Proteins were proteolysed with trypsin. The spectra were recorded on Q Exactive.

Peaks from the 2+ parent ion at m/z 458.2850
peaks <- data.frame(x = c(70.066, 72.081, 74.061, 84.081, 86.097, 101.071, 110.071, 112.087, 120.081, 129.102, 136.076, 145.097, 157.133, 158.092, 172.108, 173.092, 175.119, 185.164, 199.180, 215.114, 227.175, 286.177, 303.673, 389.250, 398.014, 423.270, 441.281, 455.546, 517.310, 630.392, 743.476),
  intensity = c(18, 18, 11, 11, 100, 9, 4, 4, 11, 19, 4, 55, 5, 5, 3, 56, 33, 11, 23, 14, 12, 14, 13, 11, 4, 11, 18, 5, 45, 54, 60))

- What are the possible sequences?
  TALLQTLR
P(correct): 99%
Alternatives: none found

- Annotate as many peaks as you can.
  86.097: imm L/I, 743.476: y6, 173.092: b2, 145.097: a2, 630.392: y5, 517.310: y4, 175.119: y1, 199.180: internal LL-CO, 286.177: b3, 227.175: internal LL, 389.250: y3, 74.061: a1, 101.071: imm Q, 158.092: y1-NH3, 112.087: imm R-NH3